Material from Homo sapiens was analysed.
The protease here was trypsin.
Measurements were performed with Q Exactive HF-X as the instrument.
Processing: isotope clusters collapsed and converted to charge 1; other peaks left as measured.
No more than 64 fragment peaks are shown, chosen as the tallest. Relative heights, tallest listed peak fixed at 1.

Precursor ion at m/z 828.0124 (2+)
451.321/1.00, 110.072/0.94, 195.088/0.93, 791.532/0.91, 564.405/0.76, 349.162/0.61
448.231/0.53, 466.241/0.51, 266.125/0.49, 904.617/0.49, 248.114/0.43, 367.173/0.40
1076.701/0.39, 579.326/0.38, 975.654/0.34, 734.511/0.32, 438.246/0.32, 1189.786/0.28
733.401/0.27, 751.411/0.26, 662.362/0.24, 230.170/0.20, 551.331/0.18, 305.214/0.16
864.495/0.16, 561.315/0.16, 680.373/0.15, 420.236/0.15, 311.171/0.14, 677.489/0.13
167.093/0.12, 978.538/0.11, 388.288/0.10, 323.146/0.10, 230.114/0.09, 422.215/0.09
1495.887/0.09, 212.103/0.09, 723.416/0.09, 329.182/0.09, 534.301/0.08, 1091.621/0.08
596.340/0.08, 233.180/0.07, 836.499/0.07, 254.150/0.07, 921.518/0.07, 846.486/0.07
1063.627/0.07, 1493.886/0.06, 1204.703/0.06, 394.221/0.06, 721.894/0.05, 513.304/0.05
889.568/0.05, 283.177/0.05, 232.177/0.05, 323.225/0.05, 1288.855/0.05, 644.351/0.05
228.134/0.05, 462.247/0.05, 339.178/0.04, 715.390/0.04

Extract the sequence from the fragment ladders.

Precursor neutral mass is 1654.010 Da (m/z 828.0124, charge state 2+).

y series from the C-terminal end, starting value H2O + H+ (19.018):
y1 451.321: +432.303 = K(+304.21)
y2 564.405: +113.084 = L/I
y3 677.489: +113.084 = L/I
y4 734.511: +57.022 = G
y5 791.532: +57.021 = G
y6 904.617: +113.085 = L/I
y7 975.654: +71.037 = A
y8 1076.701: +101.047 = T
y9 1189.786: +113.085 = L/I
y10 1288.855: +99.069 = V
Subtract the last y ion from the whole peptide (MH+): 366.16 = residues left unassigned

b series, N-terminal residue first, counted from a proton (1.007):
b2 195.088: +194.081 = a gap that fits G + H (order open)
b3 266.125: +71.037 = A
b4 367.173: +101.048 = T
b5 466.241: +99.068 = V
b6 579.326: +113.085 = L/I
b7 680.373: +101.047 = T
b8 751.411: +71.038 = A
b9 864.495: +113.084 = L/I
b10 921.518: +57.023 = G
b11 978.538: +57.020 = G
b12 1091.621: +113.083 = L/I
b13 1204.703: +113.082 = L/I
Subtract the last b ion from the whole peptide (MH+, less water): 432.30 = K(+304.21)

That gives [194.081]ATVLTALGGLLK(+304.21); these steps do not settle the rest. Each L may be isoleucine.

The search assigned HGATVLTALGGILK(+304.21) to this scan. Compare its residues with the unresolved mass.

HG weighs 194.080, for the gap of 194.081.
Calculated mass 1654.010 Da; observed 1654.010 Da.

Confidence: 99%
Peaks accounted for:
m/z 110.072: Imm-H
m/z 167.093: a(2)
m/z 195.088: b(2)
m/z 212.103: GAT-H2O internal
m/z 228.134: LGG internal
m/z 230.114: GAT internal
m/z 248.114: b(3)-H2O
m/z 266.125: b(3)
m/z 305.214: intact tag
m/z 329.182: GATV internal
m/z 339.178: a(4)
m/z 349.162: b(4)-H2O
m/z 367.173: b(4)
m/z 438.246: a(5)
m/z 448.231: b(5)-H2O
m/z 451.321: y(1)
m/z 466.241: b(5)
m/z 551.331: a(6)
m/z 561.315: b(6)-H2O
m/z 564.405: y(2)
m/z 579.326: b(6)
m/z 662.362: b(7)-H2O
m/z 677.489: y(3)
m/z 680.373: b(7)
m/z 723.416: a(8)
m/z 733.401: b(8)-H2O
m/z 734.511: y(4)
m/z 751.411: b(8)
m/z 791.532: y(5)
m/z 836.499: a(9)
m/z 846.486: b(9)-H2O
m/z 864.495: b(9)
m/z 904.617: y(6)
m/z 921.518: b(10)
m/z 975.654: y(7)
m/z 978.538: b(11)
m/z 1063.627: a(12)
m/z 1076.701: y(8)
m/z 1091.621: b(12)
m/z 1189.786: y(9)
m/z 1204.703: b(13)
m/z 1288.855: y(10)